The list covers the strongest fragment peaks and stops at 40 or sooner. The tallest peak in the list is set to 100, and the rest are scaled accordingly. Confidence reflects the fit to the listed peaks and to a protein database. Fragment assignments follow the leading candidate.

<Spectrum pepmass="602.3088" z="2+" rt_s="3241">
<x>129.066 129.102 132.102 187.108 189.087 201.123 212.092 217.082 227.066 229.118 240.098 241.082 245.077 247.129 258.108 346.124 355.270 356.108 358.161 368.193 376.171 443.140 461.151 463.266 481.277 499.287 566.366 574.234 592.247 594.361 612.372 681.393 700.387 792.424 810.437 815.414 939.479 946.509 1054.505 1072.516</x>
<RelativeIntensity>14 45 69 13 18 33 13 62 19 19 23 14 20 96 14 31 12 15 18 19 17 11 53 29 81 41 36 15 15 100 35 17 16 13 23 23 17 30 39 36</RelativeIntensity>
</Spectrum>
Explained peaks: 132.10 [y1 +L], 247.13 [y2 +D], 376.17 [y3 +E], 592.25 [y5 +SE], 946.51 [y8 +KLI], 258.11 [b2 +EQ], 499.29 [b4 +KL], 612.37 [b5 +I], 1072.52 [b9], 229.12 [y2-H2O], 358.16 [y3-H2O], 574.23 [y5-H2O], 240.10 [b2-H2O], 241.08 [b2-NH3], 368.19 [b3-H2O], 481.28 [b4-H2O], 594.36 [b5-H2O], 681.39 [b6-H2O], 810.44 [b7-H2O], 939.48 [b8-H2O], 1054.51 [b9-H2O], 189.09 [int. SE-CO], 201.12 [int. IS], 217.08 [int. SE], 227.07 [int. ED-H2O], 245.08 [int. ED], 346.12 [int. SEE], 355.27 [int. KLI], 461.15 [int. SEED]
ID: EQKLISEEDL (high, 99%)
Mods: none | Monoisotopic mass: 1202.6030 Da | Share of listed intensity explained: 81% | Backbone bonds with an ion: 6 of 9 | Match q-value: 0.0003 | Residues whose order the peaks leave open: E1-Q2, K3-L4, S6-E7

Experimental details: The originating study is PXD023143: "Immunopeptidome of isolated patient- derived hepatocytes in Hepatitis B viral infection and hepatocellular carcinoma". The biological material was derived from Homo sapiens. Sample details: extract: HLA-I bound peptides (immunoprecipitation). Take into account that no protease digestion was applied to these peptides. Acquisition: HCD on Orbitrap Fusion Lumos.